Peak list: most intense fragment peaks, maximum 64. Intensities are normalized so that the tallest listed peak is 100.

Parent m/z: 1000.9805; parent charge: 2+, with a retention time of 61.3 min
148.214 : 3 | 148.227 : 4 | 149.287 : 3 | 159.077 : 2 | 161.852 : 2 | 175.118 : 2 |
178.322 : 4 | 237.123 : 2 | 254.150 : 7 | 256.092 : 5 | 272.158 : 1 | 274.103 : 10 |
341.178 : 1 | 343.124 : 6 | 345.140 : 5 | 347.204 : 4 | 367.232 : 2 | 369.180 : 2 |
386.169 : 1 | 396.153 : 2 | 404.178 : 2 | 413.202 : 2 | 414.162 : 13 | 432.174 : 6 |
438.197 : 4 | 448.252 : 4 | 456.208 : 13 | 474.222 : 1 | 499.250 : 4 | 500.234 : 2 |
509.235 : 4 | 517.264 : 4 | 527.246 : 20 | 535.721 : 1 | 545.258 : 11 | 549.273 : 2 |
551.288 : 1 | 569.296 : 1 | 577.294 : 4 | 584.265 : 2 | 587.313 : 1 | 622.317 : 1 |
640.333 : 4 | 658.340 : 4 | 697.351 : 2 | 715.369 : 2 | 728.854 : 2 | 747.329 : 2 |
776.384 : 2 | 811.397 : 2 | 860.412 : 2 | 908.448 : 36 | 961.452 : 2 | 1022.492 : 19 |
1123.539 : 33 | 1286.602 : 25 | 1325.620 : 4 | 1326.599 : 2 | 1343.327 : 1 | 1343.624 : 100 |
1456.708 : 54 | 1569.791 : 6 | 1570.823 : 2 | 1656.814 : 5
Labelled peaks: 175.118 = y1 +R; 347.204 = y3 +TA; 448.252 = y4 +T; 577.294 = y5 +E; 811.397 = y7 +SF; 908.448 = y8 +P; 1022.492 = y9 +N; 1123.539 = y10 +T; 1286.602 = y11 +Y; 1343.624 = y12 +G; 1456.708 = y13 +I; 728.854 = y13++; 1569.791 = y14 +I; 1656.814 = y15 +S; 159.077 = b2 +AS; 274.103 = b3 +D; 345.140 = b4 +A; 432.174 = b5 +S; 545.258 = b6 +I; 658.340 = b7 +I; 715.369 = b8 +G; 1325.620 = y12-H2O; 1326.599 = y12-NH3; 256.092 = b3-H2O; 414.162 = b5-H2O; 527.246 = b6-H2O; 640.333 = b7-H2O; 697.351 = b8-H2O; 860.412 = b9-H2O; 404.178 = a5; 517.264 = a6; 254.150 = internal ASI-H2O; 272.158 = internal ASI
Candidate peptides:
1) ASDASIIGYTNPSFETTAR [0.99]
PTMs: none | Mass error: -1.1 ppm | Share of listed intensity explained: 83% | Cleavages seen: 15 of 18 | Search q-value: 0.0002 | Neutral mass: 1999.946 Da | Order not shown by the fragments: A1-S2, S13-F14, T17-A18

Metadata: The study covers Yarrowia lipolytica and Rhodotorula toruloides. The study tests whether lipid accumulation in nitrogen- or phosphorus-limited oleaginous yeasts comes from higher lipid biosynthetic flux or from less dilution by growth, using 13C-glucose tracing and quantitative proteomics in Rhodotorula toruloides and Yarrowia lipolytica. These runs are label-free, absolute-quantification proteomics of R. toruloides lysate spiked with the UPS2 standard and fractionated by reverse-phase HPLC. Sample details: strain: IFO0880; material: cells; method: label-free data-dependent acquisition, Orbitrap Fusion Lumos. Proteolysis: trypsin. The fragments were produced by HCD.